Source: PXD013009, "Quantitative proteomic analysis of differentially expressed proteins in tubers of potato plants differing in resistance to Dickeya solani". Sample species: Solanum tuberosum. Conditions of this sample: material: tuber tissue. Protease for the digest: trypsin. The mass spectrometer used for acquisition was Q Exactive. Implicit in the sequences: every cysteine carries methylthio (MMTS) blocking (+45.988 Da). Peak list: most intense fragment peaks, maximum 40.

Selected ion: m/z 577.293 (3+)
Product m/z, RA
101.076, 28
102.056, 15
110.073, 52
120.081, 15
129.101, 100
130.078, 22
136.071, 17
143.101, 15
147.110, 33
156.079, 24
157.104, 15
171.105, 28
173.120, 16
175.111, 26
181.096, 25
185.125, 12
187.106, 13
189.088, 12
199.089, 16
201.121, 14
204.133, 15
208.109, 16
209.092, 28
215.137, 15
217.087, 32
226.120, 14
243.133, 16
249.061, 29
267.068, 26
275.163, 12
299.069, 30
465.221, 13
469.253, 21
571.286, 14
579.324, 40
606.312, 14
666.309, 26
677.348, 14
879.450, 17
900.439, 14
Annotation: y2 +GK = 204.13 | y4 +HQ = 469.25 | y5 +H = 606.31 | y6 +A = 677.35 | b2 +QP = 226.12 | y1-H2O = 129.10 | y2-NH3 = 187.11 | b2-H2O = 208.11 | b2-NH3 = 209.09 | b6-H2O = 666.31 | p-H2O+++ = 571.29 | int. QQAH = 465.22 | immonium E = 102.06 | immonium H = 110.07
Candidate sequences: {"QPSELELQQAHHQGK": 0.90}
Formula: C73H116N24O25; Calculated mass: 1728.8543 Da; Intensity explained: 39%; Backbone bonds with an ion: 5 of 14; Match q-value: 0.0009; Stretches of unproven order: Q1-P2, S3-Q9, H12-Q13, G14-K15